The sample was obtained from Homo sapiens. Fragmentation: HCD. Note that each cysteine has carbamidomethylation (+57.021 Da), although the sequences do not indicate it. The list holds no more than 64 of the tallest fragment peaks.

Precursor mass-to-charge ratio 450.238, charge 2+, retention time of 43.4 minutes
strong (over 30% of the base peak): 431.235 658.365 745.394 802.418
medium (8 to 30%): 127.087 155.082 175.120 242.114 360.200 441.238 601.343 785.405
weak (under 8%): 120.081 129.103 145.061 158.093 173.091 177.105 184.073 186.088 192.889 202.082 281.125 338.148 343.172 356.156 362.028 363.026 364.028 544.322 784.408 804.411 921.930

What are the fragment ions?
175.120 [y1 +R] | 360.200 [y3 +GQ] | 431.235 [y4 +A] | 544.322 [y5 +I] | 601.343 [y6 +G] | 658.365 [y7 +G] | 745.394 [y8 +S] | 802.418 [y9 +G] | 155.082 [b2 +PG] | 242.114 [b3 +S] | 356.156 [b5 +GG] | 158.093 [y1-17] | 343.172 [y3-17] | 784.408 [y9-18] | 281.125 [b4-18] | 338.148 [b5-18] | 127.087 [a2] | 441.238 [precursor-18^2+] | 145.061 [internal-GS] | 184.073 [internal-GSG-18] | 186.088 [internal-GQ] | 202.082 [internal-GSG]

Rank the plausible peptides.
{"PGSGGIAGQR": "99%"}

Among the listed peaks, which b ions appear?
b2, b3 and b5.

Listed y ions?
y1, y3, y4, y5, y6, y7, y8 and y9.

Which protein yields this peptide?
Mitochondrial 10-formyltetrahydrofolate dehydrogenase (ALDH1L2, Q3SY69), residues 648 to 657.

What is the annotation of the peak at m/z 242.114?
Ion b3 is the peak at m/z 242.114: the first 3 residues (PGS), charge 1+.